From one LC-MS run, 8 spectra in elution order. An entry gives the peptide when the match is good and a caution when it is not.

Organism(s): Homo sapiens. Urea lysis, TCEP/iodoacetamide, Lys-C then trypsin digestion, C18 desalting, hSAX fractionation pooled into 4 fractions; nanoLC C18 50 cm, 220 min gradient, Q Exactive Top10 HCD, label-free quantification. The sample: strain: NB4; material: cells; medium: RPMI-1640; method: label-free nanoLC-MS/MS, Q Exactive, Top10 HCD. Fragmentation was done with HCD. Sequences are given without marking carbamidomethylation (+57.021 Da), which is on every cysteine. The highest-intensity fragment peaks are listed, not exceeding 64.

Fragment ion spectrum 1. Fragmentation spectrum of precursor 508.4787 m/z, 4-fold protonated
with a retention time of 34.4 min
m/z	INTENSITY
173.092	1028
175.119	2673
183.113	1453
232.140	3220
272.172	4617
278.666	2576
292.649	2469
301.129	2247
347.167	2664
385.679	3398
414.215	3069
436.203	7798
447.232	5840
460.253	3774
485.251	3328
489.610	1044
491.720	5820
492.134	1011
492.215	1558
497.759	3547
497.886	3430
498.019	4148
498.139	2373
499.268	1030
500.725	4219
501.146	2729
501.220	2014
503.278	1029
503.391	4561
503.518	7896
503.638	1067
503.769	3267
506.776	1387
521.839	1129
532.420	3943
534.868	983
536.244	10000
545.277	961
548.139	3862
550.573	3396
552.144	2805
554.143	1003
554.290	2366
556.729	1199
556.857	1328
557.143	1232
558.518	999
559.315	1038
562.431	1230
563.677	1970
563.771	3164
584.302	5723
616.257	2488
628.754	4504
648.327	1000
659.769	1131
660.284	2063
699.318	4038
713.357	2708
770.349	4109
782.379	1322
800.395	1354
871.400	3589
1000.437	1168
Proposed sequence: IYHAVESCAETADHSGQR (confidence 99%)
Modifications: only the fixed ones
Chemical formula: C83H127N27O31S
Share of listed intensity explained: 42%
Interpreted peaks:
y1: 175.12
y4: 447.23
y5^2+: 292.65
y6: 699.32
y7: 770.35
y7^2+: 385.68
y8: 871.40
y8^2+: 436.20
y9: 1000.44
y9^2+: 500.73
y10^2+: 536.24
y11^2+: 616.26
y12^2+: 659.77
b3: 414.22
b4: 485.25
b6: 713.36
b7: 800.40
y9-H2O^2+: 491.72
y9-NH3^2+: 492.22
b7-H2O: 782.38
int(TA): 173.09
int(YH): 301.13

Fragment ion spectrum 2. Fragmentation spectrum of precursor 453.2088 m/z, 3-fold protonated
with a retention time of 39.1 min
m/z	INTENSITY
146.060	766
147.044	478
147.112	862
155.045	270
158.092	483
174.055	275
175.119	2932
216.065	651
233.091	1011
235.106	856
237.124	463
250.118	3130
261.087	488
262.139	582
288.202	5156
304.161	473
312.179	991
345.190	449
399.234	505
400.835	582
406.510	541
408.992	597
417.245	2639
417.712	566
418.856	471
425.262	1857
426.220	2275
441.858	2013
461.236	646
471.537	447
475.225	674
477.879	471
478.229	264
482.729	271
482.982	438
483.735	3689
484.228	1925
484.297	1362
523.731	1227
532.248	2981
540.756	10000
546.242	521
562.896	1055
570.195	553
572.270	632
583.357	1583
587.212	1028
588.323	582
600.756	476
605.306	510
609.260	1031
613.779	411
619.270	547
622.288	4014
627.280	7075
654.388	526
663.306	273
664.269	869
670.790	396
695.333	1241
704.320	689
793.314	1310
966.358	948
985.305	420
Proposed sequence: NYNDRYDEIR (confidence 99%)
Modifications: none
Chemical formula: C57H84N18O21
Share of listed intensity explained: 49%
Interpreted peaks:
y1: 175.12
y2: 288.20
y3: 417.25
y5: 695.33
y6^2+: 426.22
y7^2+: 483.74
y8^2+: 540.76
y9^2+: 622.29
y1-NH3: 158.09
y3-H2O: 399.23
y6-NH3^2+: 417.71
y7-NH3^2+: 475.23
y8-NH3^2+: 532.25
y9-NH3^2+: 613.78
b2-NH3: 261.09
a2: 250.12

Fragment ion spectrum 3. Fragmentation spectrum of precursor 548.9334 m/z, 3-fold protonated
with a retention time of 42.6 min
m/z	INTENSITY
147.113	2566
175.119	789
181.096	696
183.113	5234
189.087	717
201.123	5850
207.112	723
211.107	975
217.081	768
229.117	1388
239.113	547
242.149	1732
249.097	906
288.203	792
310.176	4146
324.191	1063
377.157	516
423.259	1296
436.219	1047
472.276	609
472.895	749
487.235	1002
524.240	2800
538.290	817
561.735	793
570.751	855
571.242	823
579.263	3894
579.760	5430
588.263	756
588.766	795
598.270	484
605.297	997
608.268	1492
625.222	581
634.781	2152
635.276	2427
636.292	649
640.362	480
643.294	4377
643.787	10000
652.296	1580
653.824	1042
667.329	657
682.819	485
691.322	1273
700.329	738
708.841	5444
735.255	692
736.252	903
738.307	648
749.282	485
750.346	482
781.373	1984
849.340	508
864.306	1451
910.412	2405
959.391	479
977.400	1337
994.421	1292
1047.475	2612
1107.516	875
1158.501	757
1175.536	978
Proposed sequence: EVLQQHENEDIYK (confidence 99%)
Modifications: none
Chemical formula: C71H109N19O26
Share of listed intensity explained: 64%
Interpreted peaks:
y1: 147.11
y2: 310.18
y3: 423.26
y4: 538.29
y5: 667.33
y6: 781.37
y7: 910.41
y8: 1047.48
y8^2+: 524.24
y9: 1175.54
y9^2+: 588.26
y10^2+: 652.30
y11^2+: 708.84
y11^3+: 472.90
b2: 229.12
b9: 1107.52
y9-NH3: 1158.50
y9-H2O^2+: 579.26
y9-NH3^2+: 579.76
y10-H2O^2+: 643.29
y10-NH3^2+: 643.79
y11-NH3^2+: 700.33
b2-H2O: 211.11
b3-H2O: 324.19
a2: 201.12
int(LQ): 242.15
y9^2+ iso1: 588.77

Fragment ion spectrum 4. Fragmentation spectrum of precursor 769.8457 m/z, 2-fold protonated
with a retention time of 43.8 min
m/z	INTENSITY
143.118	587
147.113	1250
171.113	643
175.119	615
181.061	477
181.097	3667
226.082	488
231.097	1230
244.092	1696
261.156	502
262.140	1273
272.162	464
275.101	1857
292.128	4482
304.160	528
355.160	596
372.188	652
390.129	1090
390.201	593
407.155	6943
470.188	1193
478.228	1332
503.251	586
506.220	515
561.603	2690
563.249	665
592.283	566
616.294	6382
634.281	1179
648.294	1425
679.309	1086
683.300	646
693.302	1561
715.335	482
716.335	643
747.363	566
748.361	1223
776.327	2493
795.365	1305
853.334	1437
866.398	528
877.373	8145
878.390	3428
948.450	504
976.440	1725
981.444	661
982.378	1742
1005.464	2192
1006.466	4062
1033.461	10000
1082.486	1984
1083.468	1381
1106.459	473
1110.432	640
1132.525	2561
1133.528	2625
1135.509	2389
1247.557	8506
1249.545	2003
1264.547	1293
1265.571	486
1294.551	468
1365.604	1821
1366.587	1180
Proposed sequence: YQDVGVTCPEQDK (confidence 99%)
Modifications: only the fixed ones
Chemical formula: C64H99N17O25S
Share of listed intensity explained: 57%
Interpreted peaks:
y1: 147.11
y2: 262.14
y3: 390.20
y5: 616.29
y6: 776.33
y7: 877.37
y8: 976.44
y9: 1033.46
y10: 1132.53
y11: 1247.56
b2: 292.13
b3: 407.16
b4: 506.22
b5: 563.25
y3-H2O: 372.19
y12-H2O^2+: 679.31
b2-NH3: 275.10
b3-NH3: 390.13
a4: 478.23
int(QD): 244.09
int(PEQ): 355.16
int(PEQD): 470.19
y10 iso1: 1133.53

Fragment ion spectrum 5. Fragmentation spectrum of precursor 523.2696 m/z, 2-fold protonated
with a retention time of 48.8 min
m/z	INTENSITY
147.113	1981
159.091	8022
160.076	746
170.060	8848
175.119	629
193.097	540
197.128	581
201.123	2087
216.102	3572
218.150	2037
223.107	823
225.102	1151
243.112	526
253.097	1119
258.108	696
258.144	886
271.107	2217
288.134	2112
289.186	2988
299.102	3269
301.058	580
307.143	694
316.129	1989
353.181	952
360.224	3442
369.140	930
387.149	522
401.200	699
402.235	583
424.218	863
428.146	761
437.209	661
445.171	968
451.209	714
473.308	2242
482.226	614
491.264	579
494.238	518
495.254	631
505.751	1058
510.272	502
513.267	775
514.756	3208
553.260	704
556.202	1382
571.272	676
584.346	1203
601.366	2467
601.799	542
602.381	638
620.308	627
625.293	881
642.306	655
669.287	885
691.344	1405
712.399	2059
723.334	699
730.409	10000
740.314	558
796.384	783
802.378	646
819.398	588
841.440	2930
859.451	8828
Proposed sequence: WEEQLAAAK (confidence 99%)
Modifications: none
Chemical formula: C47H72N12O15
Share of listed intensity explained: 58%
Interpreted peaks:
y1: 147.11
y2: 218.15
y3: 289.19
y4: 360.22
y5: 473.31
y6: 601.37
y7: 730.41
y8: 859.45
b2: 316.13
b3: 445.17
y2-NH3: 201.12
y6-NH3: 584.35
y7-H2O: 712.40
y8-H2O: 841.44
b4-NH3: 556.20
b5-NH3: 669.29
a2: 288.13
parent-NH3^2+: 514.76
int(EQ): 258.11
int(EEQ-H2O): 369.14
int(EEQ): 387.15
W immonium: 159.09

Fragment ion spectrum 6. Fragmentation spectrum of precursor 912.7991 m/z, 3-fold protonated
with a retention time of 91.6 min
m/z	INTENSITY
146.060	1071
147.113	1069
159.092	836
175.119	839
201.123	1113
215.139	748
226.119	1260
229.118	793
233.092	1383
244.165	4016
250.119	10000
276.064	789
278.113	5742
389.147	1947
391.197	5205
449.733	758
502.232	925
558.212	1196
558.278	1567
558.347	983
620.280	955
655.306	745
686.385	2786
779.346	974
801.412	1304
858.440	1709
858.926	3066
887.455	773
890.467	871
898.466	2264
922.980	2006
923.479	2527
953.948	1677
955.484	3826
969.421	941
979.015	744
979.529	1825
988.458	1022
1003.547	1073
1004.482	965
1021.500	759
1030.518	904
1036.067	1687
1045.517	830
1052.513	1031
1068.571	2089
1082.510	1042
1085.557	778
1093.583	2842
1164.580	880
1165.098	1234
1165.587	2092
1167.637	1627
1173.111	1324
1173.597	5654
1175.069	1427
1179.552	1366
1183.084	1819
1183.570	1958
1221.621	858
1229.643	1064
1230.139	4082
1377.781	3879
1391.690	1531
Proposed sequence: NYLCDLIESNHPIVLGPN[Deamidated]NTNLPK (confidence 85%)
Modifications: deamidation on N18
Chemical formula: C120H190N32O39S
Share of listed intensity explained: 64%
Interpreted peaks:
y1: 147.11
y2: 244.17
y6: 686.39
y7: 801.41
y8: 898.47
y8^2+: 449.73
y9: 955.48
y10: 1068.57
y11: 1167.64
y13: 1377.78
y17^2+: 922.98
y18^2+: 979.53
y19^2+: 1036.07
y20^2+: 1093.58
y21^2+: 1173.60
y22^2+: 1230.14
b2: 278.11
b3: 391.20
b6: 779.35
y21-H2O^2+: 1164.58
y21-NH3^2+: 1165.10
y22-NH3^2+: 1221.62
a2: 250.12
int(DL-CO): 201.12
int(DL): 229.12
int(CD): 276.06
int(LCD): 389.15
int(LCDL): 502.23
int(PN[Deamidated]NTNL): 655.31
y17^2+ iso1: 923.48

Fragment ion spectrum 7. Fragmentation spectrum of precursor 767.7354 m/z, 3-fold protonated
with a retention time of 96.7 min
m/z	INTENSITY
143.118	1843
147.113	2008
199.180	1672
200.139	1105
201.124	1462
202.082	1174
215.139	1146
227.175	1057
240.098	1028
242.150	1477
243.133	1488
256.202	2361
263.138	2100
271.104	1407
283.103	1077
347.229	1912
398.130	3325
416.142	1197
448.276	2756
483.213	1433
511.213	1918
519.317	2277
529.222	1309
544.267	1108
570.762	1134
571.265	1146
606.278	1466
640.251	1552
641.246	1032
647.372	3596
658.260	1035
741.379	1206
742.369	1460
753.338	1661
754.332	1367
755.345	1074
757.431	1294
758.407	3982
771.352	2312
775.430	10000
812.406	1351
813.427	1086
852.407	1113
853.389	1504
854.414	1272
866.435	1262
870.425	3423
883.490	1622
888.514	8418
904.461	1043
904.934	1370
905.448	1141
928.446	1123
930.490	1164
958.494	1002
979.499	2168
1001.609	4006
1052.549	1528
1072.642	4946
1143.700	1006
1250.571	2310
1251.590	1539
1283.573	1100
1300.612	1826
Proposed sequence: EGNDIELVSNSAALIQQATTVK (confidence 99%)
Modifications: none
Chemical formula: C97H165N27O37
Share of listed intensity explained: 66%
Interpreted peaks:
y1: 147.11
y3: 347.23
y4: 448.28
y5: 519.32
y6: 647.37
y7: 775.43
y8: 888.51
y9: 1001.61
y10: 1072.64
b4: 416.14
b5: 529.22
b6: 658.26
b7: 771.35
b8: 870.43
b13: 1300.61
y7-H2O: 757.43
y7-NH3: 758.41
b3-H2O: 283.10
b4-H2O: 398.13
b5-H2O: 511.21
b6-H2O: 640.25
b6-NH3: 641.25
b7-H2O: 753.34
b7-NH3: 754.33
b8-H2O: 852.41
b8-NH3: 853.39
b13-NH3: 1283.57
int(LI-CO): 199.18
int(TV): 201.12
int(SN): 202.08
int(IE-CO): 215.14
int(LI): 227.18
int(IQ): 242.15
int(IE): 243.13

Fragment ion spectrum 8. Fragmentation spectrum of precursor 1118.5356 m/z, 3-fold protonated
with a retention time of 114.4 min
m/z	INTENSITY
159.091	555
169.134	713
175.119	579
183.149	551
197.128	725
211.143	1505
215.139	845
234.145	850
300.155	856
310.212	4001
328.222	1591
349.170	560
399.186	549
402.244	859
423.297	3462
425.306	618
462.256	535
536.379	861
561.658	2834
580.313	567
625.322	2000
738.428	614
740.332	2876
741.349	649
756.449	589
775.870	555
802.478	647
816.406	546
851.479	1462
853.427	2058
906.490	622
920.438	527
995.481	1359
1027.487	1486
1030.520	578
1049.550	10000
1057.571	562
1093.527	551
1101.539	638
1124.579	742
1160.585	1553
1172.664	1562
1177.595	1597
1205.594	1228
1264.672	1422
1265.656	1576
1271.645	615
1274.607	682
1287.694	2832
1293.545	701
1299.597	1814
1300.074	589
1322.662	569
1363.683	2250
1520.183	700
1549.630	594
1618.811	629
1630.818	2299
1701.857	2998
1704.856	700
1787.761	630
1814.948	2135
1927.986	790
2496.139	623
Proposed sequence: LLTIVDTPGFGDAVDN[Deamidated]SNCWQPVIDYIDSK (confidence 45%); alternatively LLTIVDTPGFGDAVDNSN[Deamidated]CWQPVIDYIDSK (confidence 35%); alternatively LLTIVDTPGFGDAVDNSNCWQPVIDYIDSK via the M+1 peak (confidence 5%)
Interpreted peaks (first sequence):
y2: 234.15
y3: 349.17
y4: 462.26
y5: 625.32
y6: 740.33
y7: 853.43
y9: 1049.55
y10: 1177.60
y11: 1363.68
b3: 328.22
b7: 756.45
y10-NH3: 1160.59
b3-H2O: 310.21
b4-H2O: 423.30
b7-H2O: 738.43
int(PV-CO): 169.13
int(PV): 197.13
int(LT): 215.14
W immonium: 159.09
Probably mixed in: PLVIIAEDVDGEALSTLVLNR, 2+, precursor 1119.12. Ions: y1 175.12, b2 211.14, y3 402.24, b5 536.38, y7 802.48, y11 1172.66, y12 1287.69, y15 1630.82, y16 1701.86, y17 1814.95